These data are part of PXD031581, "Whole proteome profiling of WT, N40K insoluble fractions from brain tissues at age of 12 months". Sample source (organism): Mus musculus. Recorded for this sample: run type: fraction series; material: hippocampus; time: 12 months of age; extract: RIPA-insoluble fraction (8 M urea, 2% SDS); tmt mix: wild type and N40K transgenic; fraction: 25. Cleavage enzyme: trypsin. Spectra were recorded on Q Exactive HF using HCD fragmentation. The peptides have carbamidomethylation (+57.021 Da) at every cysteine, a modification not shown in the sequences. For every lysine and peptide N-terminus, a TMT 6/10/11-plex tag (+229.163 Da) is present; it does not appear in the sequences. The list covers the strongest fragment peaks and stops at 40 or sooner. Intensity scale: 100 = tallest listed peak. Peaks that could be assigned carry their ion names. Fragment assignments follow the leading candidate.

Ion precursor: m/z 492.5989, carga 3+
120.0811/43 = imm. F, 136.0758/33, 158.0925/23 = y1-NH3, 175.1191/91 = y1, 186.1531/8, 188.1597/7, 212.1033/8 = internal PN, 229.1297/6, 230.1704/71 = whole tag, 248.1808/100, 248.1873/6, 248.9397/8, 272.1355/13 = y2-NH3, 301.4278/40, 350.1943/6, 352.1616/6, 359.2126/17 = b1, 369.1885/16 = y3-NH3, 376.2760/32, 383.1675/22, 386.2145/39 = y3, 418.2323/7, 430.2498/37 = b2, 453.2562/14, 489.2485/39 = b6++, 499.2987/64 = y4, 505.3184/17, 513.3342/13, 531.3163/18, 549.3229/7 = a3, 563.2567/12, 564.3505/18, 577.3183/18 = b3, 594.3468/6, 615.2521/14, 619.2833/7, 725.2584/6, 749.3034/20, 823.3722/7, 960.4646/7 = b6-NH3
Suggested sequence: EAFREDLPNR (99%)
Modified residues: only the fixed ones; Theoretical neutral mass: 1474.7731 Da; From protein: Poly [ADP-ribose] polymerase 2 (Parp2, O88554); Residues: 390-399; Taxon: Mus musculus